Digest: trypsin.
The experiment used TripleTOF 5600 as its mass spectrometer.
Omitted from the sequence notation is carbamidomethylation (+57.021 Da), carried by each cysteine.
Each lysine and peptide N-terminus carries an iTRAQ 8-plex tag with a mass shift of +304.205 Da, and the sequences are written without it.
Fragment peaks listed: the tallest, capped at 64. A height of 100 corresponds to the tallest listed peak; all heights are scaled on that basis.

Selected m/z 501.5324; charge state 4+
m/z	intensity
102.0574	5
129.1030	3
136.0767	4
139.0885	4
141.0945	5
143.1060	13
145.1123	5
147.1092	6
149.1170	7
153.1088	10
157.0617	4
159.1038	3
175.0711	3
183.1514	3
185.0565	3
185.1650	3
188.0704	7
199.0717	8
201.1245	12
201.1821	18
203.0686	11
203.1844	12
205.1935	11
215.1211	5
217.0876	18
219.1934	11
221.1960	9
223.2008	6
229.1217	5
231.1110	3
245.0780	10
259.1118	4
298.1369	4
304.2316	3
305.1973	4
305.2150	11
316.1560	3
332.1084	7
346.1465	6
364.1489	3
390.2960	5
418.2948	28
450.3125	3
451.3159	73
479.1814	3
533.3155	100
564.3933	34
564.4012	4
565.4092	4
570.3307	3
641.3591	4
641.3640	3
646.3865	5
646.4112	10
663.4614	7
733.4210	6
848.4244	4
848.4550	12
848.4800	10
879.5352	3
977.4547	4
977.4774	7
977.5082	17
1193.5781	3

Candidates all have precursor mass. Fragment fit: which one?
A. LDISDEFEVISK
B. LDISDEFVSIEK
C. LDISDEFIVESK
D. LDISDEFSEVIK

It's D: LDISDEFSEVIK.

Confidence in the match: 0.99
Assignments:
- int. IS, 201.1245
- int. DE, 245.0780
- int. SDE, 332.1084
- int. EFS, 364.1489
- a1, 390.2960
- b1, 418.2948
- y1, 451.3159
- b2, 533.3155
- y2, 564.4012
- b3, 646.4112
- y3, 663.4614
- b5, 848.4550
- y5, 879.5352
- b6, 977.5082
- b8-H2O, 1193.5781